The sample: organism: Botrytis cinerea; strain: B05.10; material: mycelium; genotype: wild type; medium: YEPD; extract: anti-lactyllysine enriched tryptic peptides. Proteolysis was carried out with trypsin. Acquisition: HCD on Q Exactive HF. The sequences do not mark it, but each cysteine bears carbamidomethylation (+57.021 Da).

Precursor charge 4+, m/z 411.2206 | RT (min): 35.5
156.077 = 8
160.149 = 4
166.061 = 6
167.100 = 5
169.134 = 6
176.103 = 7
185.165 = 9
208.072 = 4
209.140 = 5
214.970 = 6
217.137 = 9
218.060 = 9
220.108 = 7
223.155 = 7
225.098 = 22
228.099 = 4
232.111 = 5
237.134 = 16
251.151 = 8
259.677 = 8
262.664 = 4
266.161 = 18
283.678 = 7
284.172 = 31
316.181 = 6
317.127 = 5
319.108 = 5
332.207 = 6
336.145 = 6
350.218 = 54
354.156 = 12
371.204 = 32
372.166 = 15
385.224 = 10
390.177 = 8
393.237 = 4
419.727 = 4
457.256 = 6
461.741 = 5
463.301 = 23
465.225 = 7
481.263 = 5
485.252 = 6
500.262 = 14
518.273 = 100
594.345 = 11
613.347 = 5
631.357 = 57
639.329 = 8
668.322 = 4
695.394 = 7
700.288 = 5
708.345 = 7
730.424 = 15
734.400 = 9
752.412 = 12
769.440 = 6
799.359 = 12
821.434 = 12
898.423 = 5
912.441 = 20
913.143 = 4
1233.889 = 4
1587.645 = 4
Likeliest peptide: LVHIMTGCVLFSHK
How sure: 0.99
Calculated monoisotopic mass: 1640.8531 Da | Intensity explained: 74% | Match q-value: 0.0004 | Observed mass: 1640.853 Da | Order not fixed by the main ion series: L1-H3, H13-K14
Interpreted peaks: 518.273 [y4]; 631.357 [y5]; 350.218 [b3]; 371.204 [y3]; 284.172 [y2]; 463.301 [b4]; 225.098 [int SH]; 912.441 [b8]; 266.161 [y2-H2O]; 237.134 [int VH]; 730.424 [y6]; 372.166 [int FSH]; 500.262 [y4-H2O]; 752.412 [b7]; 821.434 [precursor 2+]; 354.156 [int FSH-H2O]; 594.345 [b5]; 734.400 [b7-H2O]; 185.165 [a2]; 218.060 [int GC]; 251.151 [int HI]; 695.394 [b6]; 223.155 [int HI-CO]; 485.252 [int LFSH]; 316.181 [y5 2+]; 332.207 [b3-H2O]; 317.127 [int GCV]; 481.263 [int VHIM]; 613.347 [y5-H2O]; 209.140 [int VH-CO]; 319.108 [int TGC]